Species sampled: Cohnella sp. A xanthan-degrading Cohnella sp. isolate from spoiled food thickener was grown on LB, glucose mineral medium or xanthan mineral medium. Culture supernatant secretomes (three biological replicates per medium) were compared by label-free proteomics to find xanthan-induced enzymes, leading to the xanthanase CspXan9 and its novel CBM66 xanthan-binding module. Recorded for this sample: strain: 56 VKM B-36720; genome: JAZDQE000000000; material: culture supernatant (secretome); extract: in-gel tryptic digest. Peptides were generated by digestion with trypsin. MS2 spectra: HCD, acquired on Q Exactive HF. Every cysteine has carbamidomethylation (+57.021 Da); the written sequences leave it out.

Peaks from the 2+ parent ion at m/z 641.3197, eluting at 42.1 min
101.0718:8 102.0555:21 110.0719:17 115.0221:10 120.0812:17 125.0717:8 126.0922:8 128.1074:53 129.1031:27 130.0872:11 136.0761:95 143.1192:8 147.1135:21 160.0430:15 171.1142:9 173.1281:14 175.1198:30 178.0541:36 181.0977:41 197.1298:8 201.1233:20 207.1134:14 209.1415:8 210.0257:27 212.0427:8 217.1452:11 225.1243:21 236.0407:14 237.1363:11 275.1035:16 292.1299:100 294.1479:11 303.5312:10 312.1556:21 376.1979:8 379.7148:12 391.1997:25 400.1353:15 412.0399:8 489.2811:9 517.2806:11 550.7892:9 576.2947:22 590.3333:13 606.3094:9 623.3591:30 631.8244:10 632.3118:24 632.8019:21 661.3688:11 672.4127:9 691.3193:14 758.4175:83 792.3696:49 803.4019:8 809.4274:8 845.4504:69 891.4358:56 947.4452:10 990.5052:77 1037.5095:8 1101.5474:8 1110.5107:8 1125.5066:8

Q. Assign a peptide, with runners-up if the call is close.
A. YQVVTDMNVGR
Posterior probability: 99%

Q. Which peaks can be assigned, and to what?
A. {"immonium Q": 101.0718, "immonium Y": 136.0761, "y1": 175.1198, "b2-NH3": 275.1035, "b2": 292.1299, "b3": 391.1997, "y5": 576.2947, "prec-H2O^2": 632.3118, "prec-NH3^2": 632.8019, "y6": 691.3193, "y7": 792.3696, "y8": 891.4358, "y9": 990.5052, "y10-NH3": 1101.5474}

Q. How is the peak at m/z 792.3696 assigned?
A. That's y7 at m/z 792.3696, in other words the last 7 residues (TDMNVGR), charge 1+.

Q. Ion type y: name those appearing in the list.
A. y1, y5, y6, y7, y8 and y9.

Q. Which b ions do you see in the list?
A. b2 and b3.